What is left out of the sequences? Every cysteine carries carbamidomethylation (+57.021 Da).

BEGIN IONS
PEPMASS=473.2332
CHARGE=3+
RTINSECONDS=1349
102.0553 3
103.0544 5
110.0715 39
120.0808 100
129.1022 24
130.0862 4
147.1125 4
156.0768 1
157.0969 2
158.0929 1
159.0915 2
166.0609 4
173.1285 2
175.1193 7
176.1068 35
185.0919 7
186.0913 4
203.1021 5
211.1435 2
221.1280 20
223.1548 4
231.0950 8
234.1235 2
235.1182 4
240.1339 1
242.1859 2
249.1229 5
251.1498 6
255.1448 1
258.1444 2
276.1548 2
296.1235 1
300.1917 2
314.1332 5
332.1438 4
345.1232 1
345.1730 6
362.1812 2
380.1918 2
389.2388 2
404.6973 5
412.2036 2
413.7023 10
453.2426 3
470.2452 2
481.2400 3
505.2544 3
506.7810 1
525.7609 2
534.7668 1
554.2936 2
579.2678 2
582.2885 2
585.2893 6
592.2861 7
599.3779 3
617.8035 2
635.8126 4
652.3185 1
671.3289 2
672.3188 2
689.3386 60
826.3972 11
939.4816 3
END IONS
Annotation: 689.3386 b6, 110.0715 immonium H, 826.3972 b7, 413.7023 b7++, 592.2861 y5, 345.1730 b6++, 404.6973 b7-H2O++, 203.1021 y2-H2O, 332.1438 y3-H2O, 939.4816 b8, 102.0553 y1-H2O, 672.3188 b6-NH3, 470.2452 b8++, 258.1444 internal ASV, 380.1918 internal HLE, 671.3289 b6-H2O, 525.7609 b9-H2O++, 362.1812 internal HLE-H2O, 240.1339 internal ASV-H2O, 534.7668 b9++
Ranking:
  M(ox)ASVRQHLEETT - 0.35

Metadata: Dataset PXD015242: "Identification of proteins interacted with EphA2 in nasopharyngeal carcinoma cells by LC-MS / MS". The specimen is from Homo sapiens. Conditions of this sample: strain: 5-8F nasopharyngeal carcinoma cell line; material: cell lysate; health: nasopharyngeal carcinoma; extract: anti-EphA2 co-immunoprecipitate, SDS-PAGE in-gel tryptic digest. The proteins had been digested by trypsin. Fragment spectra were generated by HCD and measured on Q Exactive.